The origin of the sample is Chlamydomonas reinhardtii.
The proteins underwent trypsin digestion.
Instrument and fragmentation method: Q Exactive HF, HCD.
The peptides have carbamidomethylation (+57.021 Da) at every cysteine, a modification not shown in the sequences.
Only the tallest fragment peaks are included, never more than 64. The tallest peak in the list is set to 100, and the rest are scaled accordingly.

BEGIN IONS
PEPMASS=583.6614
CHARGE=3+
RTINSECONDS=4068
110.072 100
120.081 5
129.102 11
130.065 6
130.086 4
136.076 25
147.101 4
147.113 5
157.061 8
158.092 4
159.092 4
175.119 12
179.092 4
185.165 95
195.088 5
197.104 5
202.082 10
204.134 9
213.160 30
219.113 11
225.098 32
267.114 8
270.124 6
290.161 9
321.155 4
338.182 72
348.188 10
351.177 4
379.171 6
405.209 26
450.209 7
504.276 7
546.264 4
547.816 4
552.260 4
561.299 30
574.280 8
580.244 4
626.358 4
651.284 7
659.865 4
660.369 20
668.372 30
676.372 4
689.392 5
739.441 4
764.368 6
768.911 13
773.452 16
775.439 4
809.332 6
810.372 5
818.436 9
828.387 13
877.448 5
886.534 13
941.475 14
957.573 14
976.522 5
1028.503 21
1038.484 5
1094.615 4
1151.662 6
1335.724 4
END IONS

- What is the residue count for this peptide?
  Length: 19 residues.

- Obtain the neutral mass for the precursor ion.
  (m/z − 1.00728) × 3 = 1747.962 Da.

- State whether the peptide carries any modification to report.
  No, nothing to report.

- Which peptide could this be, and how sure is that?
  IVSNPSGHALLVGVGGSGK
Posterior probability: 99%

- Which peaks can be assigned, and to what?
  147.113: y1
204.134: y2
348.188: y4
405.209: y5
504.276: y6
561.299: y7
660.369: y8
773.452: y9
886.534: y10
957.573: y11
547.816: y12++
1151.662: y13
668.372: y15++
768.911: y17++
213.160: b2
976.522: b10
129.102: y1-H2O
130.086: y1-NH3
659.865: y15-NH3++
185.165: a2
195.088: int. GH
202.082: int. SN
379.171: int. PSGH
450.209: int. PSGHA
110.072: immonium H